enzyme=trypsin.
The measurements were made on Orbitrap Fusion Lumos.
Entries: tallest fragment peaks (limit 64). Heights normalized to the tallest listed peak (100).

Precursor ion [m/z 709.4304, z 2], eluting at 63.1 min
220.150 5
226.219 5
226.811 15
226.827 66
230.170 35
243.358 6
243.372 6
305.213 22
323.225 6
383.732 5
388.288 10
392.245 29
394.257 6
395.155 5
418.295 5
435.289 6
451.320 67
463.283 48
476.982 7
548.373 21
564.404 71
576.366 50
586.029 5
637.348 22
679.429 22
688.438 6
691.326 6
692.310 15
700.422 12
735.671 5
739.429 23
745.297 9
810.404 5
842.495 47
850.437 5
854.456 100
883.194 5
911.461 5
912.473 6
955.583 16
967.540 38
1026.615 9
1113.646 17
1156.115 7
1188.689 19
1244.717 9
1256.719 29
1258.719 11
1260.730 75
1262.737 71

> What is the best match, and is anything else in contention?
- [TMTpro]-SAIYDIK[TMTpro] - almost certain, 99%

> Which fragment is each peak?
tag ion at 305.21, b1 at 392.25, a2 at 435.29, y1 at 451.32, b2 at 463.28, a3 at 548.37, y2 at 564.40, b3 at 576.37, y3 at 679.43, prec-H2O++ at 700.42, b4 at 739.43, y4 at 842.50, b5 at 854.46, y5 at 955.58, b6 at 967.54, y6 at 1026.62

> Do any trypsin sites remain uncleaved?
Zero.

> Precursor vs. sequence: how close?
Since the calculated m/z is 709.4310, the error works out to -0.8 ppm.

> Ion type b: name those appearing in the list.
b1, b2, b3, b4, b5 and b6.